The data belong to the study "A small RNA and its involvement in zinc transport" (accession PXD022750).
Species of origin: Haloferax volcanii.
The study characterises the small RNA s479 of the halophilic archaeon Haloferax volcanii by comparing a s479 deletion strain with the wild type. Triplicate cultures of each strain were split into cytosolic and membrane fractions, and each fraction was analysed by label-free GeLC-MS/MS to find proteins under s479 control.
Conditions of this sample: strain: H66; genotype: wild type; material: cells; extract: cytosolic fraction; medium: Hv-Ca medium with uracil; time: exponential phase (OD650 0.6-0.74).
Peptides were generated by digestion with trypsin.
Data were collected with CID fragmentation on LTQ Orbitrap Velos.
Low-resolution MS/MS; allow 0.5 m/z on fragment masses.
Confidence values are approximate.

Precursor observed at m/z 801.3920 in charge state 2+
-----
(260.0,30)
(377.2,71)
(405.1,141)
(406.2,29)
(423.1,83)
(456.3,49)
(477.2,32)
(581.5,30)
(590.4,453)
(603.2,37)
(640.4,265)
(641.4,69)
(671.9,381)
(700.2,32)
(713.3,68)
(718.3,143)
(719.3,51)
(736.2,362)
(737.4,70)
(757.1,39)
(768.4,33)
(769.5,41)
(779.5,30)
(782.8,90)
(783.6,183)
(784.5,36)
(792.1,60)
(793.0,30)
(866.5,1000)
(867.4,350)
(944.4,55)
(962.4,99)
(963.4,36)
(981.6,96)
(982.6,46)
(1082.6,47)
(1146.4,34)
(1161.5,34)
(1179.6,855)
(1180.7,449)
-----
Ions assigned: [(456.3, "y4+"), (640.4, "y6+"), (769.5, "y7+"), (866.5, "y8+"), (981.6, "y9+"), (1082.6, "y10+"), (1179.6, "y11+"), (590.4, "y11++"), (671.9, "y12++"), (260.0, "b3+"), (423.1, "b4+"), (736.2, "b7+"), (962.4, "b9+"), (1146.4, "b11+"), (405.1, "b4-H2O+"), (603.2, "b6-H2O+"), (718.3, "b7-H2O+"), (944.4, "b9-H2O+"), (641.4, "y6+ 13C"), (737.4, "b7+ 13C"), (867.4, "y8+ 13C"), (963.4, "b9+ 13C"), (982.6, "y9+ 13C"), (1180.7, "y11+ 13C")]
Peptide call: TGTYPTDPEPSPALR [99%]
PTMs: none
Theoretical neutral mass: 1600.7733 Da
Mass error: -2.4 ppm
Explained intensity: 86%
Backbone bonds with an ion: 8 of 14
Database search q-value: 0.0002
Source protein: Class I SAM-dependent methyltransferase (JK351_16785, A0A8T5D5U9)
Organism: Haloferax volcanii
Measured neutral mass: 1600.769 Da
Residues whose order the peaks leave open: T1-T3, P10-S11, P12-R15